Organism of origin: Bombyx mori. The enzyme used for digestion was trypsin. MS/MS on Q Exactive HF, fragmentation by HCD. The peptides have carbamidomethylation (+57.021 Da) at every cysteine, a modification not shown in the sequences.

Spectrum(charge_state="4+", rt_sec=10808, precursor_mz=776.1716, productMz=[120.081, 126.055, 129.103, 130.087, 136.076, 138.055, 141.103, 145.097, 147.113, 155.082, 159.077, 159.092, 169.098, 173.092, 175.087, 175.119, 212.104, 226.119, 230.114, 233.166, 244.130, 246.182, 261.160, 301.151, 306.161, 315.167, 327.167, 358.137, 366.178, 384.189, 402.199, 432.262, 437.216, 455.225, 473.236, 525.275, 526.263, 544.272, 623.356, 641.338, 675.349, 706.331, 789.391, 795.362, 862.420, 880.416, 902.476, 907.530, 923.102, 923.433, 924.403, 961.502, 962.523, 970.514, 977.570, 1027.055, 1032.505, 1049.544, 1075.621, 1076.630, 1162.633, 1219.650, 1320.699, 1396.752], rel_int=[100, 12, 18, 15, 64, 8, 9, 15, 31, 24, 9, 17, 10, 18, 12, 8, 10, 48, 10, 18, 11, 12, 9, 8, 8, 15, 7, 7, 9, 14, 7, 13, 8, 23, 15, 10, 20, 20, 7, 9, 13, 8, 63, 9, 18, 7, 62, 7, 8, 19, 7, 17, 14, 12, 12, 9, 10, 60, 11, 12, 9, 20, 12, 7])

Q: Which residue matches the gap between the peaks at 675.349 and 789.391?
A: Spacing 114.042 -> asparagine (N), residue mass 114.043.

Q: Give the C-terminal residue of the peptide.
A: Lysine (K)

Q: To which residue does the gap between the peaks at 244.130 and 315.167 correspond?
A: With a residue mass of 71.037, alanine (A) matches the gap of 71.037.

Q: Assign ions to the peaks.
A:
mz,ion
147.11,y1 +K
246.18,y2 +V
432.26,y3 +W
675.35,y5 +NE
789.39,y6 +N
902.48,y7 +I
1049.54,y8 +F
525.28,y8^2
1162.63,y9 +L
1219.65,y10 +G
1320.70,y11 +T
173.09,b2 +AT
244.13,b3 +A
315.17,b4 +A
402.20,b5 +S
473.24,b6 +A
544.27,b7 +A
970.51,b20^2
1027.06,b21^2 +L
129.10,y1-H2O
130.09,y1-NH3
155.08,b2-H2O
226.12,b3-H2O
384.19,b5-H2O
455.23,b6-H2O
526.26,b7-H2O
961.50,b20-H2O^2
145.10,a2
141.10,AP-CO internal
159.08,AS internal
169.10,AP internal
212.10,QT-H2O internal
230.11,QT internal
233.17,LF-CO internal
261.16,LF internal
301.15,AASA internal
327.17,PQT internal
358.14,NNE internal
623.36,PAPQTK internal
120.08,imm(F)
136.08,imm(Y)
159.09,imm(W)

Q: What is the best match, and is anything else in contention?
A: ATAASAAPAPQTKPEILYTGLFINNEWVK, high, 99%

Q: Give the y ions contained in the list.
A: y1, y2, y3, y5, y6, y7, y8, y9, y10 and y11.

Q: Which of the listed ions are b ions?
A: b2, b3, b4, b5, b6, b7, b20 and b21.

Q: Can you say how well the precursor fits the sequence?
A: The deviation from the calculated m/z of 776.1631 is +10.9 ppm.